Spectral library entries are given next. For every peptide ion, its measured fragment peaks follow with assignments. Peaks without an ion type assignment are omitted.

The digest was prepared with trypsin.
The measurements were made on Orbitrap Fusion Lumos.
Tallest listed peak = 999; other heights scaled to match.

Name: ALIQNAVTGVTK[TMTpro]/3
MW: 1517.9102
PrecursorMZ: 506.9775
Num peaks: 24
157.133 145 a2
185.128 97 b2
201.123 36 VT internal
242.149 57 IQ internal
243.108 34 QN internal
276.686 131 y2^2
285.154 39 NAV internal
305.214 111 cleaved tag
314.146 118 QNA internal
345.725 40 y4-H2O^2
356.192 75 IQN internal
396.251 30 y5-H2O^2
413.213 38 QNAV internal
427.230 61 IQNA internal
451.319 709 y1
523.288 34 b5-NH3
540.311 79 b5
552.366 999 y2
594.324 42 b6-NH3
611.351 147 b6
651.436 81 y3
708.455 148 y4
791.487 76 y5-H2O
809.504 75 y5
Chance of being right: 99%